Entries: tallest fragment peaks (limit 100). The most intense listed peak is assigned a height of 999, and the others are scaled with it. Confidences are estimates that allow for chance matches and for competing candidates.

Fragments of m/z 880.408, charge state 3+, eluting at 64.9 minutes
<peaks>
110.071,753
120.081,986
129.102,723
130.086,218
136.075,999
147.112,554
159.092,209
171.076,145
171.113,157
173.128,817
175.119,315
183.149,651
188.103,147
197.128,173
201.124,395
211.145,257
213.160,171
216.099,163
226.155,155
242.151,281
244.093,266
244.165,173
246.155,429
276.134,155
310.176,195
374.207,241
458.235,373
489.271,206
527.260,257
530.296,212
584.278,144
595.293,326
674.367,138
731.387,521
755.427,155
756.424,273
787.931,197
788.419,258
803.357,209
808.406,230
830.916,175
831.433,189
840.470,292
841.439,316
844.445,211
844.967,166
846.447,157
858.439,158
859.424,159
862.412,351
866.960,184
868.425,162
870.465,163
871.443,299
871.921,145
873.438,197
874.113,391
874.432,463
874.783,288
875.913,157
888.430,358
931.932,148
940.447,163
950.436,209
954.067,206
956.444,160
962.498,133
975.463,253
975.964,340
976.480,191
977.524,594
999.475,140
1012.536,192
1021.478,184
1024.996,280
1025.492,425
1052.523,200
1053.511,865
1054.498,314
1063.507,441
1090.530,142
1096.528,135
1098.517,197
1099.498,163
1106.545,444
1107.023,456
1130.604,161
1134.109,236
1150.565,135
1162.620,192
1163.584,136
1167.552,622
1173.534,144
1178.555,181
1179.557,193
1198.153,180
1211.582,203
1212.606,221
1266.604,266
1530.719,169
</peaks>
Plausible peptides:
  SIDQADFQGFTYVNPDFVHPDAR - 0.99
Modified residues: none
Molecular formula: C119H167N31O38
Calculated mass: 2638.2088 Da
Explained intensity: 31%
Bond coverage: 13 of 22
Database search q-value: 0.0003
Observed mass: 2638.202 Da
Specificity: one end was not made by the enzyme
Stretches of unproven order: S1-I2, D3-Q4, A5-F7, Q8-F10, T11-Y12, F17-V18, P20-D21
Marked peaks: [(110.071, "Imm-H"), (120.081, "Imm-F"), (136.075, "Imm-Y"), (173.128, "a2"), (175.119, "y1"), (201.124, "b2"), (246.155, "y2"), (458.235, "y4"), (527.260, "y9++"), (584.278, "y10++"), (595.293, "y5"), (841.439, "y7"), (931.932, "y16++"), (956.444, "y8"), (1053.511, "y9"), (1054.498, "y18-NH3++"), (1098.517, "y19++"), (1167.552, "y10"), (1266.604, "y11"), (1530.719, "y13")]

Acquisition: Species listed for the study: Homo sapiens and Mus musculus. Proteolysis was carried out with trypsin. The peptide ions were fragmented by HCD.